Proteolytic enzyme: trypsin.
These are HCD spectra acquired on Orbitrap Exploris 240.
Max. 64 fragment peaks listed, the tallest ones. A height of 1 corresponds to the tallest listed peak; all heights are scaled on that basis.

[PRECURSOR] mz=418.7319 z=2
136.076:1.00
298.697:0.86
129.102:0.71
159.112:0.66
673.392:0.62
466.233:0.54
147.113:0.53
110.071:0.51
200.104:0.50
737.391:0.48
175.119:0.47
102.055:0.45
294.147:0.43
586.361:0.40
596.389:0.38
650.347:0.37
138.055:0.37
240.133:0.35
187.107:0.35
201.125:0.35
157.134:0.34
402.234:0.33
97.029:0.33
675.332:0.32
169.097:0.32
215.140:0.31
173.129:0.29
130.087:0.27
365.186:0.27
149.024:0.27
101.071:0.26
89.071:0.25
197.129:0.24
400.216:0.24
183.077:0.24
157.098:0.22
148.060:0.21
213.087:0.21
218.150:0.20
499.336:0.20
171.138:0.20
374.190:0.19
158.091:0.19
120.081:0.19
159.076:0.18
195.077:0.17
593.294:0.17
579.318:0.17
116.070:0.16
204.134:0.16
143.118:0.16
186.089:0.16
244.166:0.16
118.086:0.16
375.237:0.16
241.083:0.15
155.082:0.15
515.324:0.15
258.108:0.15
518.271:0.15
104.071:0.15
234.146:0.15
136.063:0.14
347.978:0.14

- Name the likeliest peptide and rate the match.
  VSAITAM[Oxidation]K (confidence 99%)

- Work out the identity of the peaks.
    129.102 y1-18
  130.087 y1-17
  147.113 y1
  159.112 a2
  169.097 b2-18
  187.107 b2
  240.133 b3-18
  294.147 y2
  365.186 y3
  402.234 y4-64
  466.233 y4
  579.318 y5
  650.347 y6
  673.392 y7-64
  737.391 y7

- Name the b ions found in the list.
  b2.

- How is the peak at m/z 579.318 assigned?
  The peak at m/z 579.318 is assigned to y5, which represents the last 5 residues (ITAMK), charge 1+.

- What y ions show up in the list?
  y1, y2, y3, y4, y5, y6 and y7.